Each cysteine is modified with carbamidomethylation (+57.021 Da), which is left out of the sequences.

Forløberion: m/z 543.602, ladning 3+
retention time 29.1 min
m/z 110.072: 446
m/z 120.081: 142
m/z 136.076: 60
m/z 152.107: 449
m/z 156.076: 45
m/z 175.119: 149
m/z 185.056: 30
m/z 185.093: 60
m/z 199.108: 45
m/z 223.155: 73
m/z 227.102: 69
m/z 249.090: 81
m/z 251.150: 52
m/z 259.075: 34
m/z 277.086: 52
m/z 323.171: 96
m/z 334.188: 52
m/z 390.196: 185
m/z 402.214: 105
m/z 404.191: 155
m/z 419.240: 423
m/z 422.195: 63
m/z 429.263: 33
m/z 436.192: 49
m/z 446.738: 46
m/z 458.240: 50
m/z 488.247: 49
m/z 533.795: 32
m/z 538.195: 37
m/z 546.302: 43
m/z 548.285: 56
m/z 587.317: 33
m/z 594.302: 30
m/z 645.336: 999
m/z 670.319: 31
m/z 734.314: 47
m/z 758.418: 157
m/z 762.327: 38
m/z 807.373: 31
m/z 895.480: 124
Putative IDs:
1) M(+15.99)ENFK(+68.03)HLPEPFR, almost certain, 99%
Modifications: oxidation on M1 and crotonylation on K5 | Calculated monoisotopic mass: 1627.7817 Da | Share of listed intensity explained: 72% | Backbone bonds with an ion: 8 of 11 | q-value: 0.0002 | Protein: Tryptophanase (tnaA, Q8XB34) | Organism: Escherichia coli | Observed mass: 1627.784 Da
Explained peaks:
imm(H) 110.072
imm(F) 120.081
y1+ 175.119
int. PE-CO 199.108
int. HL-CO 223.155
int. PE 227.102
a2+ 249.090
int. HL 251.150
b2-H2O+ 259.075
b2+ 277.086
y5++ 323.171
int. K(+68.03)H 334.188
y3-NH3+ 402.214
y3+ 419.240
b6++ 436.192
int. NFK(+68.03) 458.240
b4+ 538.195
y8++ 546.302
y4+ 548.285
y5+ 645.336
b5-CH4SO+ 670.319
b5+ 734.314
y6+ 758.418
b6-CH4SO+ 807.373
y7+ 895.480

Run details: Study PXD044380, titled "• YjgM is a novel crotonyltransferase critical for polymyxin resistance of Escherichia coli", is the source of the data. The sample comes from Escherichia coli. Experimental condition: material: whole-cell protein; genotype: wild type; extract: crotonyl-lysine peptide enrichment. The proteins were cleaved with trypsin. Fragment spectra were generated by HCD and measured on Q Exactive.